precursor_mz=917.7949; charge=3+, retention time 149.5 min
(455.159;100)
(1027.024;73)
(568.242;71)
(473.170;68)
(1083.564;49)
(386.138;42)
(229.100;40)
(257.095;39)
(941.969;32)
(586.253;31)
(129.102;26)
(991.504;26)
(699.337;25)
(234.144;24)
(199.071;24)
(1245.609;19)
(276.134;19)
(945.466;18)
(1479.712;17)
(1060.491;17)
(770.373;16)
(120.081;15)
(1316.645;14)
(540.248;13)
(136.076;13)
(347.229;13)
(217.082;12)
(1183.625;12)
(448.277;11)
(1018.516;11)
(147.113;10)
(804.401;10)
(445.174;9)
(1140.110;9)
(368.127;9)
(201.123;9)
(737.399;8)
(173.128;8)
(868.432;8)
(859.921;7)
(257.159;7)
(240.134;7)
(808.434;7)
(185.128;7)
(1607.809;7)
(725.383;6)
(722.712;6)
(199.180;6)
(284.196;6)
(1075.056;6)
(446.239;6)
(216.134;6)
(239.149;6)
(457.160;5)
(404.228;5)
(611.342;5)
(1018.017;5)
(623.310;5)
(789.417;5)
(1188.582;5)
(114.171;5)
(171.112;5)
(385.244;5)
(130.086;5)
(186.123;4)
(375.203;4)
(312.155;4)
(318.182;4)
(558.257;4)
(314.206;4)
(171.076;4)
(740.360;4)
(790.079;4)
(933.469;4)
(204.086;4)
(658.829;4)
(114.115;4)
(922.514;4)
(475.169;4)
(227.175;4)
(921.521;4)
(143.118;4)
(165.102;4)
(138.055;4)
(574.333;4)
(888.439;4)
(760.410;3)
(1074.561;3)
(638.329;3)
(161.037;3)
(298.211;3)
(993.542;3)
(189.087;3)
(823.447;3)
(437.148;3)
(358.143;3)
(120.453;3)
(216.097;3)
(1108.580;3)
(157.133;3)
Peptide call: C[+39.9949]IESLIAVFQKYAGKDGYNYTLSK
Confidence in the match: 0.75
Ions assigned:
b4-H2O: 455.16
y18++: 1027.02
b5-H2O: 568.24
b4: 473.17
y19++: 1083.56
b3: 386.14
a2: 229.10
b2: 257.10
y16++: 941.97
b5: 586.25
y1-H2O: 129.10
y17++: 991.50
b6: 699.34
y2: 234.14
int. ES-H2O: 199.07
y11: 1245.61
int. FQ: 276.13
y8: 945.47
y13: 1479.71
y9: 1060.49
b7: 770.37
immonium F: 120.08
y12: 1316.65
immonium Y: 136.08
y3: 347.23
int. ES: 217.08
y21++: 1183.63
y4: 448.28
y18-NH3++: 1018.52
y1: 147.11
y14++: 804.40
a4: 445.17
y20++: 1140.11
b3-H2O: 368.13
int. SL: 201.12
int. SL-CO: 173.13
y15++: 868.43
y15-NH3++: 859.92
int. QK: 257.16
int. IA: 185.13
y14: 1607.81
y6: 725.38
int. LI-CO: 199.18
int. IAV: 284.20
y19-NH3++: 1075.06
int. AVFQ: 446.24
y2-H2O: 216.13
int. FQK: 404.23
y5: 611.34
y18-H2O++: 1018.02
y11++: 623.31
y21+++: 789.42
y10: 1188.58
int. AV: 171.11
int. SLIA: 385.24
y1-NH3: 130.09
int. GK: 186.12
int. VFQ: 375.20
int. AVF: 318.18
a5: 558.26
int. SLI: 314.21
y13++: 740.36
y12++: 658.83
int. LI: 227.18
int. AV-CO: 143.12
y7: 888.44
y19-H2O++: 1074.56
int. LIA: 298.21
int. ES-CO: 189.09
a3: 358.14
int. IA-CO: 157.13

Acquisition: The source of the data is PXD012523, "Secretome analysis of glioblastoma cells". Organism: Homo sapiens. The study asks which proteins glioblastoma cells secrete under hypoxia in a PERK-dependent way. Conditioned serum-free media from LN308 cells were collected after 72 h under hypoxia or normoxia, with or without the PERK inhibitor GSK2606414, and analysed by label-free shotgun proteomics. The sample: strain: LN308 glioblastoma cell line; material: conditioned medium (secretome); medium: serum-free DMEM; extract: ethanol-precipitated proteins, tryptic digest. The protease here was trypsin. The measurements used Q Exactive as the mass spectrometer and HCD for fragmentation.